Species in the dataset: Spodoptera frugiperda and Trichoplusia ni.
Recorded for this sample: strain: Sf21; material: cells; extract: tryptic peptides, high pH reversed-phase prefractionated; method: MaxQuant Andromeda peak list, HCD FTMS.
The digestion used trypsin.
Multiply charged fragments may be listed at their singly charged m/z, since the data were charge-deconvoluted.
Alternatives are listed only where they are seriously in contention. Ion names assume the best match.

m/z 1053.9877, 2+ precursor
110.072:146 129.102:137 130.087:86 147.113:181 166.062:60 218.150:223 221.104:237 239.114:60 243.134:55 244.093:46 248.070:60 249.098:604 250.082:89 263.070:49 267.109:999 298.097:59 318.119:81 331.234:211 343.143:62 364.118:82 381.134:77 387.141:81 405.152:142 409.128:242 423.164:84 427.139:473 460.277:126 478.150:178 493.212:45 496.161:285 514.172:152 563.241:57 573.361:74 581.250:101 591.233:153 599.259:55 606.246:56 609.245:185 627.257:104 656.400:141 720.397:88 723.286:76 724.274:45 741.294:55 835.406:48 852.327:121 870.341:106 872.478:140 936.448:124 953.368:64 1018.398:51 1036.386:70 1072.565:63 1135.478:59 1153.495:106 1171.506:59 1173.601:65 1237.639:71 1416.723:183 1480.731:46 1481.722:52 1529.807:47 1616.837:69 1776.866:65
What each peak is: 147.113 (y1 +K), 218.150 (y2 +A), 331.234 (y3 +L), 460.277 (y4 +E), 573.361 (y5 +L), 720.397 (y6 +M[+15.9949]), 1237.639 (y11), 1480.731 (y13 +NE), 267.109 (b2 +EH), 427.139 (b3 +C[+57.0215]), 514.172 (b4 +S), 627.257 (b5 +I), 741.294 (b6 +N), 870.341 (b7 +E), 1171.506 (b10 +TTV), 129.102 (y1-H2O), 130.087 (y1-NH3), 656.400 (y6-CH4SO), 872.478 (y8-CH4SO), 1416.723 (y13-CH4SO), 1529.807 (y14-CH4SO), 1616.837 (y15-CH4SO), 1776.866 (y16-CH4SO), 249.098 (b2-H2O), 409.128 (b3-H2O), 496.161 (b4-H2O), 609.245 (b5-H2O), 723.286 (b6-H2O), 724.274 (b6-NH3), 852.327 (b7-H2O), 1153.495 (b10-H2O), 239.114 (a2), 599.259 (a5), 243.134 (LE internal), 244.093 (NE internal), 248.070 (C[+57.0215]S internal), 263.070 (DM[+15.9949] internal), 298.097 (HC[+57.0215] internal), 364.118 (TDM[+15.9949] internal), 110.072 (immonium H), 1481.722 (y13 13C)
Rank 1: EHC[+57.0215]SINETTVTDM[+15.9949]LELAK - secure, 99%
Modified residues: carbamidomethylation on C3 and oxidation on M13 | Error: -0.0 ppm | Explained intensity: 75% | Cleavages seen: 13 of 17 | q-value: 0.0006 | Neutral mass: 2105.961 Da